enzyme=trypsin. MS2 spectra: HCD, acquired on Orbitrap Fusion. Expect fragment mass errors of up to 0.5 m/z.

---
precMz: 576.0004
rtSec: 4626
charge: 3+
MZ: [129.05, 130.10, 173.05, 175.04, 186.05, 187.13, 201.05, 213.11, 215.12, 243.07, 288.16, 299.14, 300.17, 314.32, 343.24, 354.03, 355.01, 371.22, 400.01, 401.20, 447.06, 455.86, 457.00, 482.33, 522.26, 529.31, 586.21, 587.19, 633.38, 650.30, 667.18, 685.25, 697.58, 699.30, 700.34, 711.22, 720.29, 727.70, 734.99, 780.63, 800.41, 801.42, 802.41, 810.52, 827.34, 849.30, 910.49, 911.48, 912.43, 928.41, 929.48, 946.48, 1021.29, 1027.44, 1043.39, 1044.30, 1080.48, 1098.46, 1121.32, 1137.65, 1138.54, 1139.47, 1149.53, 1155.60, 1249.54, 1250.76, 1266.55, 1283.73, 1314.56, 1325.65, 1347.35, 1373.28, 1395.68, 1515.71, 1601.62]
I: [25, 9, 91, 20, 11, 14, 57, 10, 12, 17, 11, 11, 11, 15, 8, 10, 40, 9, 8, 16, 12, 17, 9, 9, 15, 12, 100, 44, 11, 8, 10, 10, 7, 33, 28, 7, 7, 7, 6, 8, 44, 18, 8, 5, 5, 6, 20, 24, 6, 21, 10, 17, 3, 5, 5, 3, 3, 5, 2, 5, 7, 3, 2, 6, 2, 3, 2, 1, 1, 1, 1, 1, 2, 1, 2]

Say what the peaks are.
175.04 -> y(1) +R, 288.16 -> y(2) +I, 401.20 -> y(3) +L, 529.31 -> y(4) +Q, 586.21 -> y(5) +G, 699.30 -> y(6) +I, 800.41 -> y(7) +T, 928.41 -> y(8) +Q, 1098.46 -> y(10) +GI, 1155.60 -> y(11) +G, 1283.73 -> y(12) +Q, 201.05 -> b(2) +TV, 685.25 -> b(7), 343.24 -> b(7)++, 1027.44 -> b(10) +IQT, 1325.65 -> b(13) +IGQ, 720.29 -> b(14)++ +L, 910.49 -> y(8)-H2O, 911.48 -> y(8)-NH3, 455.86 -> y(8)-H2O++, 1080.48 -> y(10)-H2O, 1137.65 -> y(11)-H2O, 1138.54 -> y(11)-NH3, 633.38 -> y(12)-H2O++, 667.18 -> b(7)-H2O, 173.05 -> a(2), 587.19 -> y(5) 13C, 801.42 -> y(7) 13C, 912.43 -> y(8)-NH3 13C, 929.48 -> y(8) 13C, 1139.47 -> y(11)-NH3 13C

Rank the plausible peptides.
TVIEQGGIQTIGQLIR - secure